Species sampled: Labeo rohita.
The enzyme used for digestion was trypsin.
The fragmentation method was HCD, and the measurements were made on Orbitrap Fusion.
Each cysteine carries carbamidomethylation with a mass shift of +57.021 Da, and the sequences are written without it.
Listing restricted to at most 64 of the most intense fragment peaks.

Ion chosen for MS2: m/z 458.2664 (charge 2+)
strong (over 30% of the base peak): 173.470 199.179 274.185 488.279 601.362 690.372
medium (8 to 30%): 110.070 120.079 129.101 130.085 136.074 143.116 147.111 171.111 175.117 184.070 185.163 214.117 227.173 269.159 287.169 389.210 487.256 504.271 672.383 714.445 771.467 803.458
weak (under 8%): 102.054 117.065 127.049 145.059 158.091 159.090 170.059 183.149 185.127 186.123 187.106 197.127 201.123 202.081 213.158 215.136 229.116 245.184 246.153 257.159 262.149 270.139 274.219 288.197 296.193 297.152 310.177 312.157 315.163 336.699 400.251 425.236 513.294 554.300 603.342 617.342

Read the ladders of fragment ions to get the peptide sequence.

The precursor has m/z 458.2664 and charge 2+, which gives a neutral mass of 914.518 Da.

With water plus a proton (19.018) as the starting point, the y ladder from the C-terminus reads:
y1 175.117: +156.099 = R
y2 274.185: +99.068 = V
y3 389.210: +115.025 = D
y4 488.279: +99.069 = V
y5 601.362: +113.083 = L/I
y6 714.445: +113.083 = L/I
y7 771.467: +57.022 = G
The gap from the last y ion to the whole peptide (MH+) is 144.06, which corresponds to a gap (could be G + S, in either order)

The b series is read from the N-terminus and starts from a proton (1.007):
b2 145.059: +144.052 = a gap (could be G + S, in either order)
b3 202.081: +57.022 = G
b4 315.163: +113.082 = L/I

From these steps alone: [144.052 Da]GLLVDVR. Leu and Ile weigh the same, so both are written L.

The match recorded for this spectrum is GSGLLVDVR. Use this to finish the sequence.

144.052: GS, 144.053 by calculation
The peptide's calculated mass is 914.519 Da.

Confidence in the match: 0.99
Fragment annotation: {"175.117": "y1+", "274.185": "y2+", "389.210": "y3+", "488.279": "y4+", "601.362": "y5+", "714.445": "y6+", "771.467": "y7+", "145.059": "b2+", "202.081": "b3+", "315.163": "b4+", "158.091": "y1-NH3+", "257.159": "y2-NH3+", "127.049": "b2-H2O+", "184.070": "b3-H2O+", "297.152": "b4-H2O+", "117.065": "a2+", "287.169": "a4+"}
Likely co-fragmented peptide: ILSVLESR, 2+, precursor 458.78. Ions: b2+ 227.173, y2+ 262.149, y4+ 504.271, y5+ 603.342, y6+ 690.372, y7+ 803.458